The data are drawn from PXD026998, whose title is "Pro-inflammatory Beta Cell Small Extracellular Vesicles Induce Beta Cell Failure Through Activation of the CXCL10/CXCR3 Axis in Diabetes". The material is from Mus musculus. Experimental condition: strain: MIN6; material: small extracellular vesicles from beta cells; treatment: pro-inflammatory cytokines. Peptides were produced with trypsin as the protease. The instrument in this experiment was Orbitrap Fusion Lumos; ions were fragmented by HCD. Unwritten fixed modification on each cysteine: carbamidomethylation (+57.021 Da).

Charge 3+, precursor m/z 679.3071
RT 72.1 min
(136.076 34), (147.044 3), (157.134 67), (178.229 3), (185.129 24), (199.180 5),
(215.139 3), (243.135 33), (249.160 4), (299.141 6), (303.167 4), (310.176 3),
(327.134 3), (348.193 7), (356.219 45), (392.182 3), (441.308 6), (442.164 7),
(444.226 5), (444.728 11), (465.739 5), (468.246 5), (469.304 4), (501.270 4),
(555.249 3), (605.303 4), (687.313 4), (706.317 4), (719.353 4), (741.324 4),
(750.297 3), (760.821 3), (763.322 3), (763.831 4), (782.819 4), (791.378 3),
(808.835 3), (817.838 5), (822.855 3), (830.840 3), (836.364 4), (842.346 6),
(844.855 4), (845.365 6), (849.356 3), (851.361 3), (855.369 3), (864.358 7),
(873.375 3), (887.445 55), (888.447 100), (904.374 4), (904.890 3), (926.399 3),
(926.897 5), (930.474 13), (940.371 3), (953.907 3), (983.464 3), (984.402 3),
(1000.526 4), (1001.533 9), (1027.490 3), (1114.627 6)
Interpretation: ALYYDLISNPDIHGTYK and an iron(III) ion in place of three protons (+52.911 Da), position not fixed by the fragments, 0.40
Labelled peaks: 136.076: imm. Y, 157.134: a2, 185.129: b2, 310.176: y2, 348.193: b3, 465.739: y8++, 468.246: y4, 605.303: y5, 763.322: y13++, 844.855: y14++, 855.369: b15-NH3++, 926.399: y15++, 926.897: y15++ 13C, 930.474: y8, 1027.490: y9-NH3